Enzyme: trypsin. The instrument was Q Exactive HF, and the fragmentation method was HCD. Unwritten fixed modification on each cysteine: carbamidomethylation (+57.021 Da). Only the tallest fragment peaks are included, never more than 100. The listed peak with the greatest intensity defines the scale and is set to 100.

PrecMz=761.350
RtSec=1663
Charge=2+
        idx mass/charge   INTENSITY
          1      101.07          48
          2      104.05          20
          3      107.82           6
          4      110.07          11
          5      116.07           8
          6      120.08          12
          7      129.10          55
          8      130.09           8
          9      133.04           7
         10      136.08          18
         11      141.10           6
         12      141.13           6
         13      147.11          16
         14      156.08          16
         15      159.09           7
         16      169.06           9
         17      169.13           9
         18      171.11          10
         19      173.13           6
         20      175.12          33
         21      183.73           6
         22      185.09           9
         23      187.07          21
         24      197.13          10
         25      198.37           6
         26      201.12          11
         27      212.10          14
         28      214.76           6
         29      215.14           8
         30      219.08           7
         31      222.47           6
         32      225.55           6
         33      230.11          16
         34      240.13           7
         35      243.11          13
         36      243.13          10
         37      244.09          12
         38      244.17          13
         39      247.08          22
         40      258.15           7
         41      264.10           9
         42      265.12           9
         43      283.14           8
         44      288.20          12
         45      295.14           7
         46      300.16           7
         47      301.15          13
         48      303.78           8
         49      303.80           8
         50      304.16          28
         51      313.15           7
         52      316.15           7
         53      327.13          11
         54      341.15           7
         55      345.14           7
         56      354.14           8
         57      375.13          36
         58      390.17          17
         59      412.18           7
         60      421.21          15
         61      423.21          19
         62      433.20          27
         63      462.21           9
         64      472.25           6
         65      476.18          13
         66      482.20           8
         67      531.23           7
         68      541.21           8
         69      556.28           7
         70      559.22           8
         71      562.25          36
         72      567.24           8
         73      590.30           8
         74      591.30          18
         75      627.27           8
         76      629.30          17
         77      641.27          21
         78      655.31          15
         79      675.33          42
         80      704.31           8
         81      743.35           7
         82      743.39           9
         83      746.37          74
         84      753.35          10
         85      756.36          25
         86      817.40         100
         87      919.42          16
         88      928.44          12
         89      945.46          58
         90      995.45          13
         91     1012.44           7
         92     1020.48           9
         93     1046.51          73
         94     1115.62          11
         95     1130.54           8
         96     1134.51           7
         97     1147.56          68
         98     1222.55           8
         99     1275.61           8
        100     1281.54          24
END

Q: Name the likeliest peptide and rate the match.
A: MDQTTQAALEEER - 99%

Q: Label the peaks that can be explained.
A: imm. Q at 101.07, imm. M at 104.05, y1 at 175.12, internal-QT-H2O at 212.10, internal-LE-CO at 215.14, a2 at 219.08, internal-QT at 230.11, internal-LE at 243.13, internal-DQ at 244.09, b2 at 247.08, internal-TQA-H2O at 283.14, internal-TQA at 301.15, y2 at 304.16, internal-DQT-H2O at 327.13, internal-DQT at 345.14, b3 at 375.13, y3 at 433.20, b4 at 476.18, b5-H2O at 559.22, y4 at 562.25, y11-H2O^2+ at 629.30, y5 at 675.33, y6 at 746.37, y7 at 817.40, y8-NH3 at 928.44, y8 at 945.46, y9 at 1046.51, y10 at 1147.56, y11 at 1275.61

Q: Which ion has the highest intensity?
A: Identity of m/z 817.40: y7 - the last 7 residues (AALEEER), charge 1+.